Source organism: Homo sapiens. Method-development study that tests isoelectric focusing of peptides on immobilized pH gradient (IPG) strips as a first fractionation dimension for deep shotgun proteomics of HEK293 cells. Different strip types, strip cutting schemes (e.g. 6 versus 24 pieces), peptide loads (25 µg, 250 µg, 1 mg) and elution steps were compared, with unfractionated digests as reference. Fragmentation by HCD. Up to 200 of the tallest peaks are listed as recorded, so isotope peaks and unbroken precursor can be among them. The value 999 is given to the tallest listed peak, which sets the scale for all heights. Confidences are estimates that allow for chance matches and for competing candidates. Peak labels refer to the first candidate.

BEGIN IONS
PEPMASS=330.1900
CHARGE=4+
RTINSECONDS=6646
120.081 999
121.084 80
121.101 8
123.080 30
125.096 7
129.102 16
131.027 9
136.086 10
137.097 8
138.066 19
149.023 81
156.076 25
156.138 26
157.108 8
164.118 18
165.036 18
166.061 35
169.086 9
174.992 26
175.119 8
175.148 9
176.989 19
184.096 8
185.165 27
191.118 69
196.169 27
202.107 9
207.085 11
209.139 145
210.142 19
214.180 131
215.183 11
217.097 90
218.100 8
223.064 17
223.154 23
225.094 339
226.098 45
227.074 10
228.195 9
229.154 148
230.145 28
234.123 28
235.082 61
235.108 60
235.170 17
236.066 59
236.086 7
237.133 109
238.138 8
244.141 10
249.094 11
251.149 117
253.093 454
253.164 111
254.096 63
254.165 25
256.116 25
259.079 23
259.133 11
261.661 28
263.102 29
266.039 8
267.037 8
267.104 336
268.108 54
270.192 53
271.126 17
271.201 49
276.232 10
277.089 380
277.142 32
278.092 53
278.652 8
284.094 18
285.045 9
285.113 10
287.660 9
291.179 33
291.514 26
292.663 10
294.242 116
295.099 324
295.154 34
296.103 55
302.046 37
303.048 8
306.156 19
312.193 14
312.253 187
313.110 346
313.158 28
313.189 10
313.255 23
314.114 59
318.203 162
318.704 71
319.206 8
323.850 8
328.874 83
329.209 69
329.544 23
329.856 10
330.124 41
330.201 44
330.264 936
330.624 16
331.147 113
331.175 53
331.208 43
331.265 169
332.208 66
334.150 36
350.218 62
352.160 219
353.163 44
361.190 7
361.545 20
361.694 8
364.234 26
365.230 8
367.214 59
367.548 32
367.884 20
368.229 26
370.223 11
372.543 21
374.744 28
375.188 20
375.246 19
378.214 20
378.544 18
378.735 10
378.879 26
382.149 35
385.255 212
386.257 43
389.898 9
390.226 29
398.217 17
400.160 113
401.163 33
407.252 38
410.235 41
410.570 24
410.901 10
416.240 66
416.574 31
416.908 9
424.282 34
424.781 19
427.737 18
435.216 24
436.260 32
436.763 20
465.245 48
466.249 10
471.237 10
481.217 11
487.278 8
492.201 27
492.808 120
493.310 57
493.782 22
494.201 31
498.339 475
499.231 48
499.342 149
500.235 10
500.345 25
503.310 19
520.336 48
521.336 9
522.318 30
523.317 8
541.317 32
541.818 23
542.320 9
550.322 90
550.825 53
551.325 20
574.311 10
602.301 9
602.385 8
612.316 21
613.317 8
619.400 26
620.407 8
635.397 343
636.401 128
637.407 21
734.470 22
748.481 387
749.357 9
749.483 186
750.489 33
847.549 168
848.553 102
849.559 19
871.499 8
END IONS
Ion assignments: y2 +PL at 229.154, y3 +R at 385.255, y4 +L at 498.339, y5 +H at 635.397, y5 2+ at 318.203, y6 +L at 748.481, y6 2+ at 374.744, y7 +V at 847.549, y7 2+ at 424.282, y8 2+ +H at 492.808, y9 2+ +D at 550.322, y9 3+ at 367.214, y10 3+ +F at 416.240, y3-NH3 at 368.229, y9-H2O 2+ at 541.317, a2 at 191.118, internal-HVL at 350.218, internal-DHV at 352.160, internal-LHL at 364.234, internal-FDH at 400.160, internal-HLR at 407.252, internal-DHVL at 465.245, internal-HVLH at 487.278, internal-FDHV at 499.231, internal-LHLR at 520.336, Imm-F at 120.081, Imm-F isotope at 121.084, y5 2+ isotope at 318.704, y5 2+ 2nd isotope at 319.206, internal-DHV isotope at 353.163, y9 3+ isotope at 367.548, y9 3+ 2nd isotope at 367.884, y6 2+ isotope at 375.246, y3 isotope at 386.257, internal-FDH isotope at 401.163, y10 3+ isotope at 416.574, y10 3+ 2nd isotope at 416.908, y7 2+ isotope at 424.781, internal-DHVL isotope at 466.249, y8 2+ isotope at 493.310, y4 isotope at 499.342, internal-FDHV isotope at 500.235, y4 2nd isotope at 500.345, internal-LHLR isotope at 521.336, y9-H2O 2+ isotope at 541.818, y9-H2O 2+ 2nd isotope at 542.320, y9 2+ isotope at 550.825, y9 2+ 2nd isotope at 551.325, y5 isotope at 636.401, y5 2nd isotope at 637.407, y6 isotope at 749.483, y6 2nd isotope at 750.489, y7 isotope at 848.553, y7 2nd isotope at 849.559
Top candidate: AFDHVLHLRPL, probability 99%
PTMs: none
Molecular formula: C62H96N18O14
Calculated mass: 1316.7353 Da
Precursor error: -3.4 ppm
Bonds covered: 9 of 10
Source protein: Nucleolar protein 6 (NOL6, Q9H6R4)
Stretches of unproven order: P10-L11